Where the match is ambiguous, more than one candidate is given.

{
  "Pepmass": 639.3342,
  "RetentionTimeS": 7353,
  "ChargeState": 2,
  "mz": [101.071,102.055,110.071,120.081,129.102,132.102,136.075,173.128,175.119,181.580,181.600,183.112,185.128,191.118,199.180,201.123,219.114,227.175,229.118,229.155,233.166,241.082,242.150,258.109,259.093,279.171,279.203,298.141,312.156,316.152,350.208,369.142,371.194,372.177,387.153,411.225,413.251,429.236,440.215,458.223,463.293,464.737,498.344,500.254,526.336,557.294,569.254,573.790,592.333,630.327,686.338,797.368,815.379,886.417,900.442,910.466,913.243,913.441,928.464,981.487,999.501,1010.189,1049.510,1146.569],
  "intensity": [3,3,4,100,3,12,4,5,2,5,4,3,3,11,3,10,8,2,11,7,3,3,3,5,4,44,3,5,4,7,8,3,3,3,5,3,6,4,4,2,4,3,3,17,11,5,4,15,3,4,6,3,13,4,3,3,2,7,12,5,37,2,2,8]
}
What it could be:
* VESLQEEIAFL [confident]
Share of listed intensity explained: 72%
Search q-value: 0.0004
Species: Homo sapiens
Observed mass: 1276.654 Da
Cleavage: one end was not made by the enzyme
Peak assignments:
101.071  immonium Q
102.055  immonium E
120.081  immonium F
132.102  y1
185.128  int. IA
191.118  int. AF-CO
201.123  a2
219.114  int. AF
229.118  b2
241.082  int. EE-H2O
242.150  int. LQ
258.109  int. QE
259.093  int. EE
279.171  y2
298.141  b3-H2O
316.152  b3
350.208  y3
369.142  int. QEE-H2O
371.194  int. LQE
372.177  int. EEI
387.153  int. QEE
411.225  b4-H2O
429.236  b4
458.223  int. ESLQ
463.293  y4
557.294  b5
592.333  y5
630.327  precursor-H2O^2
686.338  b6
797.368  b7-H2O
815.379  b7
928.464  b8
981.487  b9-H2O
999.501  b9
1146.569  b10

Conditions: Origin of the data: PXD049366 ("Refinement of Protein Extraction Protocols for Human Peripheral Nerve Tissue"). Source organism: Homo sapiens. The sample: material: sural nerve tissue, fresh frozen; extract: RIPA buffer then 8 M urea, Bullet Blender; dose: 10000 µg tissue. The enzyme used for digestion was trypsin. Instrument: Orbitrap Eclipse, HCD.